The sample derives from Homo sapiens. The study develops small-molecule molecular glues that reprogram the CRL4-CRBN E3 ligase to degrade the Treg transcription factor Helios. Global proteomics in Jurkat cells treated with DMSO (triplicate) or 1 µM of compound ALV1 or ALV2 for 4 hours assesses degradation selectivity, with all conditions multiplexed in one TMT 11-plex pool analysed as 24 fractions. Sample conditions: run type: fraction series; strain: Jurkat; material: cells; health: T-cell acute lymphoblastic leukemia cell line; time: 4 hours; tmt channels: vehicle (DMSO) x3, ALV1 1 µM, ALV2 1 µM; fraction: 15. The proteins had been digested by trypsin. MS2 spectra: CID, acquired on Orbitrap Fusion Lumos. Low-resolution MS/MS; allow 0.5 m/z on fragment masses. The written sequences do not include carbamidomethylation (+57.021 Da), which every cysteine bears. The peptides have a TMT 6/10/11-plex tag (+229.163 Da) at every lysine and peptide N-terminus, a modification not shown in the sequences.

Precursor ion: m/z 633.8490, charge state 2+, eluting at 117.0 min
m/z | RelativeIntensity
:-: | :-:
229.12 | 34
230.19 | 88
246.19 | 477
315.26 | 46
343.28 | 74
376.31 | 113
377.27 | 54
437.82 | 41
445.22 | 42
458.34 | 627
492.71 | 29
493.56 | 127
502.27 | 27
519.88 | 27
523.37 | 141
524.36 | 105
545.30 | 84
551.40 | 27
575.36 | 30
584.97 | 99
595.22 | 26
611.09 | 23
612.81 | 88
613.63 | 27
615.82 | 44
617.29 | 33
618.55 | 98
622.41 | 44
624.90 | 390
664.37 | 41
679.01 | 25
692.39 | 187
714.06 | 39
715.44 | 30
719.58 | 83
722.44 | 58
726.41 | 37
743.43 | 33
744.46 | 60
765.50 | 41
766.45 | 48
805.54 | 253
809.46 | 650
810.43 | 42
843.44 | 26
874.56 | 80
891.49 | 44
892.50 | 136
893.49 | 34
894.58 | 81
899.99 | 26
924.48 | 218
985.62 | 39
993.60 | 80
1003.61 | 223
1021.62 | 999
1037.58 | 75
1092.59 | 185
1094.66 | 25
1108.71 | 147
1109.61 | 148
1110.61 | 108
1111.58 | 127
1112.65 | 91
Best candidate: LDSFLSEAR
Chance of being right: 0.99
Also possible: nothing close
Modified residues: only the fixed ones; Chemical formula: C53[13C]4H92N13[15N]O18; Calculated monoisotopic mass: 1265.6819 Da; Share of listed intensity explained: 66%; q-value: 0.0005; From protein: Zinc finger protein 318 (ZNF318, Q5VUA4); Position in protein: 1867-1875; Organism: Homo sapiens; Order not shown by the fragments: none
Labelled peaks: y2 = 246.19 | y5 = 575.36 | y6 = 722.44 | y7 = 809.46 | y8 = 924.48 | b1 = 343.28 | b2 = 458.34 | b3 = 545.30 | b4 = 692.39 | b5 = 805.54 | b6 = 892.50 | b7 = 1021.62 | b8 = 1092.59 | y2-NH3 = 229.12 | y4-NH3 = 445.22 | b6-H2O = 874.56 | b7-H2O = 1003.61 | a1 = 315.26 | a4 = 664.37 | a7 = 993.60 | prec-H2O++ = 624.90 | y7 isotope = 810.43 | b6 isotope = 893.49